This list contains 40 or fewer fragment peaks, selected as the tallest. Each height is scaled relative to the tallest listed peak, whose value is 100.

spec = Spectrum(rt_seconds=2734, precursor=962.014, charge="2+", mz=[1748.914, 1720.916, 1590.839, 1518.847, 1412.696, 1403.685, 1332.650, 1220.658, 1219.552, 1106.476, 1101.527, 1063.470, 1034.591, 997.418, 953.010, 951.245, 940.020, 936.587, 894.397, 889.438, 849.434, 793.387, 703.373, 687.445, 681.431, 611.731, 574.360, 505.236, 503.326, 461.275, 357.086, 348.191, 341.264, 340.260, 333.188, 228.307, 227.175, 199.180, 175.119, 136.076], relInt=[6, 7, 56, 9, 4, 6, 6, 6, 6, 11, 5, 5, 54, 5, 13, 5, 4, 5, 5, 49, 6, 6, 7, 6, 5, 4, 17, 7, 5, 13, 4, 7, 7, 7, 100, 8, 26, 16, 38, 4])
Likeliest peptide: LLIYAILPDGEVVGDSAR and a sodium ion in place of a proton (+21.982 Da), position not fixed by the fragments - 0.90
Protein: Alpha-2-macroglobulin (A2M, Q7SIH1) | Taxon: Bos taurus | Measured neutral mass: 1922.013 Da
Peak identities:
mz,ion
333.188,y3
1590.839,b15
1034.591,b9
889.438,y9
175.119,y1
227.175,b2
574.360,b5
199.180,a2
461.275,int. LIYA
953.010,prec-H2O^2
1106.476,y11-NH3
703.373,y7
1720.916,a17
340.260,b3
505.236,y5
348.191,int. IYA
1748.914,b17
1332.650,y13-NH3
1219.552,y12-NH3
1403.685,y14-NH3
687.445,b6
1220.658,b11
503.326,b4
136.076,Imm-Y

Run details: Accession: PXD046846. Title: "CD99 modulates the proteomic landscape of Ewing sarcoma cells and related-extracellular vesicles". The sample derives from Homo sapiens. Sample conditions: strain: TC-71; material: extracellular vesicles from cell culture medium; health: Ewing sarcoma; medium: IMDM with 10% vesicle-depleted fetal bovine serum; time: 24 h conditioning; extract: RIPA lysate, tryptic digest. The proteins had been digested by trypsin. Acquisition was done on Q Exactive.